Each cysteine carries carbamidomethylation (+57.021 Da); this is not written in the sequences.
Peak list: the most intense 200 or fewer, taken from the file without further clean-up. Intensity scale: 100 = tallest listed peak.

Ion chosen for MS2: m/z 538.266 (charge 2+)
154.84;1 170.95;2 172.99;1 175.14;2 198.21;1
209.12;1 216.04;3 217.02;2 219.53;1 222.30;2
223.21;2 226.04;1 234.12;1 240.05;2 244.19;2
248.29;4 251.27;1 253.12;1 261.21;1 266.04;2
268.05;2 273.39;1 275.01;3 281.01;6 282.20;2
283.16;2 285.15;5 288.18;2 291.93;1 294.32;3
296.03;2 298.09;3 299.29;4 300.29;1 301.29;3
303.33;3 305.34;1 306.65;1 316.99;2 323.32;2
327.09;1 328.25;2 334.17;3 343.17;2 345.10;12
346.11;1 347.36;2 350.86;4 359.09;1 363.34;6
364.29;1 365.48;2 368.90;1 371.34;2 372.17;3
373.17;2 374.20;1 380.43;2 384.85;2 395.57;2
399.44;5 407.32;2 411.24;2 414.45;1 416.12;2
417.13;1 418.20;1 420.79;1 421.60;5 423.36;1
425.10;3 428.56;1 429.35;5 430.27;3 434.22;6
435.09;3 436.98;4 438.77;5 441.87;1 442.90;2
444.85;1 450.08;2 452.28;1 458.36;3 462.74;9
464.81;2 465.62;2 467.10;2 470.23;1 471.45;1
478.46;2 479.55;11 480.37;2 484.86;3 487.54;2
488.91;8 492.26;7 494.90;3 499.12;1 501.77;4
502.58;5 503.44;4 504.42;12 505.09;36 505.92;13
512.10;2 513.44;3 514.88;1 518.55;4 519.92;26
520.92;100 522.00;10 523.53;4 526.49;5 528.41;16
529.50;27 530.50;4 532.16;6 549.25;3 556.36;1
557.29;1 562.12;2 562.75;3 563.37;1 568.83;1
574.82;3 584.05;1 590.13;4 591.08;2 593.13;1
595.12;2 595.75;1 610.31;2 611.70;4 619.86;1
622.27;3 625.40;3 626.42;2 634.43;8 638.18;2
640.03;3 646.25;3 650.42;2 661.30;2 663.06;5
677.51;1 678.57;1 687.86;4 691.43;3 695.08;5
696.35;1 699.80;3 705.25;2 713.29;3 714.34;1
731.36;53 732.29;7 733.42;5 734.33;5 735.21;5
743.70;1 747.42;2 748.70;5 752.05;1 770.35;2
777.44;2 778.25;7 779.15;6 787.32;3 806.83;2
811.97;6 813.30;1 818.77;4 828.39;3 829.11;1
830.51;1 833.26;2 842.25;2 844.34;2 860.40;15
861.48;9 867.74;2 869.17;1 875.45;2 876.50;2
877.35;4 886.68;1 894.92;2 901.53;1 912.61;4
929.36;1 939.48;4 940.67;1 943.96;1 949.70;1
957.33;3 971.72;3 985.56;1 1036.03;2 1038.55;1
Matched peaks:
* 216.04 = b2
* 345.10 = b3
* 425.10 = b4-NH3
* 434.22 = y4
* 529.50 = prec-H2O 2+
* 634.43 = y6
* 731.36 = y7
* 732.29 = y7 isotope
* 828.39 = b8
* 860.40 = y8
* 861.48 = y8 isotope
Match: TNEPSLADTK [near certain]
Chemical formula: C44H74N12O19; Theoretical neutral mass: 1074.5193 Da; Share of listed intensity explained: 18%; Cleavages seen: 5 of 9; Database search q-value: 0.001; Neutral mass: 1074.517 Da; Order taken from the database: T1-N2, S5-L6, A7-D8, T9-K10

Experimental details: Origin (species): Ceratopteris richardii. Experimental condition: run type: fraction series; material: frond extract; extract: native extract, size exclusion chromatography. Proteins were subjected to digestion with trypsin. The instrument was Orbitrap Fusion. Fragment m/z values are accurate only to about 0.5.